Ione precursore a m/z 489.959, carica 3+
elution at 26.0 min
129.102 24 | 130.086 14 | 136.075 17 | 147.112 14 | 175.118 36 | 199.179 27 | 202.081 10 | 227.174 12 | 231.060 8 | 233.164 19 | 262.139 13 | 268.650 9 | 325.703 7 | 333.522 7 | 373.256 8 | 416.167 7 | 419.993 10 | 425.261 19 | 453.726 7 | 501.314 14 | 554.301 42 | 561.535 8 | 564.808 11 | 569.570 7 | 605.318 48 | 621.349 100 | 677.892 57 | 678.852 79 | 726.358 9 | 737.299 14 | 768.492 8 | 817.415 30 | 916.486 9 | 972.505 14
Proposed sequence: ILLRPSGTEQVVR (0.99)
Share of listed intensity explained: 39%
Bond coverage: 7 of 12
Protein match: Phosphoglucosamine mutase (glmM, A0QSQ1)
Taxon: Mycolicibacterium smegmatis
Annotated peaks: y1 at 175.118, y3 at 373.256, y4 at 501.314, y9 at 972.505, y10++ at 564.808, y11++ at 621.349, y12++ at 677.892, b2 at 227.174, a2 at 199.179
Likely also present: LFVRGDEVELHR (3+, m/z 490.60): y3 at 425.261, y4 at 554.301, b7 at 817.415, b8 at 916.486

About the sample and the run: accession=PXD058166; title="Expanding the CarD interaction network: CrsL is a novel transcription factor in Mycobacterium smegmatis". The sample was taken from Mycolicibacterium smegmatis. Sample conditions: material: cells; genotype: ApeB-FLAG; treatment: anhydrotetracycline induction; dose: 10 ng/mL anhydrotetracycline; time: stationary phase (24 h); medium: Middlebrook 7H9 with 0.2% glycerol and 0.05% Tween 80; extract: anti-FLAG immunoprecipitation eluate. Protease used: trypsin. MS2 spectra: HCD, acquired on Orbitrap Fusion Lumos.